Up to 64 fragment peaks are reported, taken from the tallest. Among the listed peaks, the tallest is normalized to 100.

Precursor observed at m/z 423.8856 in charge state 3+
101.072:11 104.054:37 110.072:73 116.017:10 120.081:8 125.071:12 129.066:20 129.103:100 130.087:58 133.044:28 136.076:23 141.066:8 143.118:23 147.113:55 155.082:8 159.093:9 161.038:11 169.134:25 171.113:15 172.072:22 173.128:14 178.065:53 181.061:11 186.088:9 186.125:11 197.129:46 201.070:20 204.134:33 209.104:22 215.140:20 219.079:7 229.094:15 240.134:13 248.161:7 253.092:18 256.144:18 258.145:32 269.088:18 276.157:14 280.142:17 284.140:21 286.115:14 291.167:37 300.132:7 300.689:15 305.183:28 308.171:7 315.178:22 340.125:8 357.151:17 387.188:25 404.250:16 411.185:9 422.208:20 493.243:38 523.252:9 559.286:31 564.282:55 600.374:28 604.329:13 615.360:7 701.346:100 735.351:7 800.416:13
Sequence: LGNNAVHAAM(+15.99)AGK [99%]
Chemical formula: C52H88N18O17S | Calculated mass: 1268.6296 Da | Precursor error: +4.3 ppm | Neutral mass: 1268.635 Da | Stretches of unproven order: L1-G2, N3-A5, M10-A11
What each peak is:
147.11  y1
204.13  y2
422.21  y4
493.24  y5
564.28  y6
701.35  y7
800.42  y8
171.11  b2
129.10  y1-H2O
130.09  y1-NH3
186.13  y2-H2O
258.15  y3-NH3
143.12  a2
280.14  HAA internal
286.12  GNN internal
300.13  NNA internal
308.17  AVH internal
357.15  GNNA internal
104.05  imm M
110.07  imm H

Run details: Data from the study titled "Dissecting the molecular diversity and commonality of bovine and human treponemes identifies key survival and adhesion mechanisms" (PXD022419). Experimental condition: organism: Treponema sp. T19; material: cell pellet. Peptides were generated by digestion with trypsin. What were the spectra measured on? Q Exactive.